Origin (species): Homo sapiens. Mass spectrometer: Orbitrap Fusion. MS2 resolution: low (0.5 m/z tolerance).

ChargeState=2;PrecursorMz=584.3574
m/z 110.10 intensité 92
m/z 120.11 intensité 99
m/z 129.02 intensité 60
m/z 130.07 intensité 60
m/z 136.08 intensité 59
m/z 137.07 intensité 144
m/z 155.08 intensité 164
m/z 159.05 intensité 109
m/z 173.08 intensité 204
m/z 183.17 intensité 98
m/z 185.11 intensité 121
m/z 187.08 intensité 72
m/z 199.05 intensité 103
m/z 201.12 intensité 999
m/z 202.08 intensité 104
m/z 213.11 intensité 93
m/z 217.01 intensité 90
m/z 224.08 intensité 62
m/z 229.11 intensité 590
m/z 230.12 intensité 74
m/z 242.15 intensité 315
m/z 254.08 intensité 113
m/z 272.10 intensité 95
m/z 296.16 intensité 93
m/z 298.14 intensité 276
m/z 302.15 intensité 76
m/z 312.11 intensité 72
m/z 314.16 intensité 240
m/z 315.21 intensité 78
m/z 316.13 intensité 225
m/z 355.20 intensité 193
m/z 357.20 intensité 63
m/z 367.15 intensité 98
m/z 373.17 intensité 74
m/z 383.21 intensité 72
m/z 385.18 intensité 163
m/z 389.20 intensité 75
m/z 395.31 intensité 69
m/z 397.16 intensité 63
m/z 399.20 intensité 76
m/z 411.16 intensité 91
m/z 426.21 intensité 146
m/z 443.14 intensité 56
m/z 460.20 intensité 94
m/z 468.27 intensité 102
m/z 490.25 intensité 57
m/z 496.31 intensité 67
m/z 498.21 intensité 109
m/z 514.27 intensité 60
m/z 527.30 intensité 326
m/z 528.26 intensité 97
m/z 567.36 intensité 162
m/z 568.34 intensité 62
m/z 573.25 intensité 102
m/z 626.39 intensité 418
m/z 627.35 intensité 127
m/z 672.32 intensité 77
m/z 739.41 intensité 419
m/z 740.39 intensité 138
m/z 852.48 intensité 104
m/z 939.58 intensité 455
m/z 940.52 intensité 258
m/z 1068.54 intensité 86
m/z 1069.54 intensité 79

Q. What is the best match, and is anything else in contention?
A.
  VESLLVTAISK(+8) (confidence 99%)

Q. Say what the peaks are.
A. 155.08 y1, 242.15 y2, 355.20 y3, 426.21 y4, 527.30 y5, 626.39 y6, 314.16 y6²⁺, 739.41 y7, 852.48 y8, 939.58 y9, 1068.54 y10, 229.11 b2, 316.13 b3, 137.07 y1-H2O, 224.08 y2-H2O, 298.14 b3-H2O, 411.16 b4-H2O, 201.12 a2, 514.27 a5, 528.26 y5 13C, 627.35 y6 13C, 740.39 y7 13C, 940.52 y9 13C

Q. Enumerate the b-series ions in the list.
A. b2 and b3.